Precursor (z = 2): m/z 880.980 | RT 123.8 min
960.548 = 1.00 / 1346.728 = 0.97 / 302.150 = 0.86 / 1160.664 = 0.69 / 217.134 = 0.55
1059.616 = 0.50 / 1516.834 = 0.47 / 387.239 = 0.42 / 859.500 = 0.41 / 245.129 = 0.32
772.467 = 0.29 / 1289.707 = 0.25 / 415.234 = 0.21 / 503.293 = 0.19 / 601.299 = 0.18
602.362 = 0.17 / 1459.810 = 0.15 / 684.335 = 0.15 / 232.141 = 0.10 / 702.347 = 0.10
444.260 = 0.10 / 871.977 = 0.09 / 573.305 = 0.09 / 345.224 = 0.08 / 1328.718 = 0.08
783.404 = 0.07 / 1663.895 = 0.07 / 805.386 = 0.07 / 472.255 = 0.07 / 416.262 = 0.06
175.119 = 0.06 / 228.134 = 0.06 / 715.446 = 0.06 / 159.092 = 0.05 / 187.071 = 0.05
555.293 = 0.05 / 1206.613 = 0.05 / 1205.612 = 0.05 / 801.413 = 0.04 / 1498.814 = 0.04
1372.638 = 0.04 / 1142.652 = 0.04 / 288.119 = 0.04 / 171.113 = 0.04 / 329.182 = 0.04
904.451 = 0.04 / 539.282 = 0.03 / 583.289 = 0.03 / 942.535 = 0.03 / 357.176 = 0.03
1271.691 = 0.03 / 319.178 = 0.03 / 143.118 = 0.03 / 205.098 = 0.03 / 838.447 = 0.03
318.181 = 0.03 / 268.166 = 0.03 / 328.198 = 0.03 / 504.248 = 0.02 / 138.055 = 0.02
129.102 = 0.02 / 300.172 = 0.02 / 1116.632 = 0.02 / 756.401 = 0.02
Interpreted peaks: y1 +R 175.12, y2 +G 232.14, y3 +L 345.22, y4 +A 416.26, y5 +S 503.29, y6 +V 602.36, y7 +I 715.45, y8 +G 772.47, y9 +S 859.50, y10 +T 960.55, y11 +V 1059.62, y12 +T 1160.66, y13 +E 1289.71, y14 +G 1346.73, y15 +L 1459.81, y16 +G 1516.83, y17 +F 1663.90, b2 +PF 245.13, b3 +G 302.15, b4 +L 415.23, b5 +G 472.26, b6 +E 601.30, b7 +T 702.35, b8 +V 801.41, y3-NH3 328.20, y10-H2O 942.54, y12-H2O 1142.65, y13-H2O 1271.69, y14-H2O 1328.72, y16-H2O 1498.81, b6-H2O 583.29, b7-H2O 684.34, b8-H2O 783.40, a2 217.13, a4 387.24, a5 444.26, a6 573.31, precursor-H2O++ 871.98, internal GL-CO 143.12, internal GL 171.11, internal GE 187.07, internal FG 205.10, internal GLG 228.13, internal GET 288.12, internal FGL 318.18, internal SALG 329.18, internal GLGE 357.18
ID: PFGLGETVTSGIVSALGR
Certainty: 0.99
Molecular formula: C78H129N21O25
Calculated mass: 1759.9468 Da
Intensity explained: 94%
Bond coverage: 17 of 17
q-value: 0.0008
Stretches of unproven order: none

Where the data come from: Proteins were subjected to digestion with trypsin. Run on Q Exactive HF, fragmented with HCD.